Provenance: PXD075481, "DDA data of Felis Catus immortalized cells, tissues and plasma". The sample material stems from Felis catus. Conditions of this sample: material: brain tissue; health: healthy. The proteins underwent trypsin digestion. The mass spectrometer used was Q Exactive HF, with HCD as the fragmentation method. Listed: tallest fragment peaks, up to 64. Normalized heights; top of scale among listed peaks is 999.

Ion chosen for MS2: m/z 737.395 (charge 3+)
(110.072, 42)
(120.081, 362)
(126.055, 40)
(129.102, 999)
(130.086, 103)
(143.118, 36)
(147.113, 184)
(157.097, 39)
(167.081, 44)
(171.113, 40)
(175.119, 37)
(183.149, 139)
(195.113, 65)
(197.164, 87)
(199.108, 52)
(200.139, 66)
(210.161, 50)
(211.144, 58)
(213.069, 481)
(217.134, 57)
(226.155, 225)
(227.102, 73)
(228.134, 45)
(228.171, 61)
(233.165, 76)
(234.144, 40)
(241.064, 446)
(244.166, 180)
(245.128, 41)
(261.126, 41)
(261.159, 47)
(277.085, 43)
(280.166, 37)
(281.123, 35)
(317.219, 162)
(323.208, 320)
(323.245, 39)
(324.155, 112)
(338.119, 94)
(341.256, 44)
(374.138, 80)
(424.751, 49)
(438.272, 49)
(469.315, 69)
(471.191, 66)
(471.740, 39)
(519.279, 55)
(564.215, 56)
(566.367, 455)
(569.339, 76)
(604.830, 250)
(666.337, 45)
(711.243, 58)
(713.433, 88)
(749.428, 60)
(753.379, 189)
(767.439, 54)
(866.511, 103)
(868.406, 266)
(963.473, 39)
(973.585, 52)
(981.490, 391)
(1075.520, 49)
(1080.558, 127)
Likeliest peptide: C[Carbamidomethyl]PPPEMLGGPSIFIFPPKPK via the M+1 peak [strong, 90%]
Chemical formula: C105H161N23O25S2
Intensity explained: 34%
Bonds covered: 6 of 19
Measured neutral mass: 2209.163 Da (M+1 peak)
Order not fixed by the main ion series: C1-I12, F13-I14, P17-K18
Peak labels:
* 120.08 = imm. F
* 129.10 = y1-H2O
* 130.09 = y1-NH3
* 147.11 = y1
* 226.16 = y2-H2O
* 244.17 = y2
* 469.32 = y4
* 566.37 = y5
* 713.43 = y6
* 973.59 = y8